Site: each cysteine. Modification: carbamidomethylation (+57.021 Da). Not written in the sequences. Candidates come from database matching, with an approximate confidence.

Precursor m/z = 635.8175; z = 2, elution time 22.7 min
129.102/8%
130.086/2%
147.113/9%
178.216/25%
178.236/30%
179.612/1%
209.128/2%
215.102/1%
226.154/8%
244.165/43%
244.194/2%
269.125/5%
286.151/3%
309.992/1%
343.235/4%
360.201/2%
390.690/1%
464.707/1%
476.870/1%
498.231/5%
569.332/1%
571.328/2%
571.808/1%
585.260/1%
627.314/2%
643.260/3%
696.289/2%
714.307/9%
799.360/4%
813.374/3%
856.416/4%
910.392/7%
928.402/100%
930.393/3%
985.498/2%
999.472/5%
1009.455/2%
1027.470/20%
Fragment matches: 147.113 y1 | 244.165 y2 | 343.235 y3 | 286.151 b2 | 498.231 b4 | 585.260 b5 | 714.307 b6 | 813.374 b7 | 928.402 b8 | 464.707 b8++ | 1027.470 b9 | 129.102 y1-H2O | 130.086 y1-NH3 | 226.154 y2-H2O | 269.125 b2-NH3 | 696.289 b6-H2O | 910.392 b8-H2O | 1009.455 b9-H2O | 999.472 a9 | 215.102 internal-VD | 643.260 internal-PDSEVD
Call: ERPDSEVDVPK
Confidence in the match: firm, 99%
Elemental formula: C53H87N15O21; Precursor error: +0.3 ppm; Intensity explained: 74%; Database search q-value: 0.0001; Neutral mass: 1269.620 Da; Order not fixed by the main ion series: E1-R2, P3-D4

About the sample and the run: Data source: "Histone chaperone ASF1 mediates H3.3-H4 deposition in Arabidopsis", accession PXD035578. The analysed material came from Arabidopsis thaliana. Conditions of this sample: strain: Col-0; method: IP-MS, 140 min gradient, Orbitrap. The enzyme used for digestion was trypsin. Precursors were fragmented using HCD.